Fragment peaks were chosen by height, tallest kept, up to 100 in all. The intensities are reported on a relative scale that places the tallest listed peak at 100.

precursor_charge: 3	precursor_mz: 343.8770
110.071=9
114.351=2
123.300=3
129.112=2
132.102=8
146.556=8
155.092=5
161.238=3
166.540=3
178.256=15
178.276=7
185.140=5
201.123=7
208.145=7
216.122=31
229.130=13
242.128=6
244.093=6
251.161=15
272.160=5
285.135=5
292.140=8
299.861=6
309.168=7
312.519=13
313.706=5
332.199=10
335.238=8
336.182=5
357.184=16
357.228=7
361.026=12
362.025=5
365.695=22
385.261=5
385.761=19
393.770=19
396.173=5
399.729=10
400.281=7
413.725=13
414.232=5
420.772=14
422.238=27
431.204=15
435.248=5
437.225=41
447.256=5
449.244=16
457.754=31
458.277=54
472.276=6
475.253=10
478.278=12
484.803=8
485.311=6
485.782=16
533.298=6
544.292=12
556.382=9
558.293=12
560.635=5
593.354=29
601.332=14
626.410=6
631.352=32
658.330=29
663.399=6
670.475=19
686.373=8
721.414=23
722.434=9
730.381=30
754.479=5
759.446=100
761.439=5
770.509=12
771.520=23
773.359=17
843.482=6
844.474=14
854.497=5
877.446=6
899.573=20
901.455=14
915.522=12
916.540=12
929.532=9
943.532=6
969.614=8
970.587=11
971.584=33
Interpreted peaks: c6 at 759.446, c7(2+) at 458.277, c5 at 631.352, z6+H at 771.520, z6(2+) at 385.761, y6(2+) at 393.770, z5+H at 670.475, z6 at 770.509, c4 at 475.253, z4 at 556.382, z5(2+) at 335.238, y1 at 132.102, z3 at 400.281, b2 at 244.093, y6-NH3(2+) at 385.261, imm R at 129.112
First choice: DQTLRKRL
Conf.: very high, 99%
Molecular formula: C43H80N16O13
Mass error: +0.1 ppm
Cleavages seen: 6 of 7
Organism: Homo sapiens
Precursor neutral mass: 1028.609 Da

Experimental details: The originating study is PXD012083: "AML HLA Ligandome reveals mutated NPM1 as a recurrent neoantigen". Origin (species): Homo sapiens. Experimental condition: clinical group: acute myeloid leukemia; extract: HLA-bound peptides (immunoprecipitation). The workflow contained no protease digestion step. Spectra were acquired by EThcD fragmentation.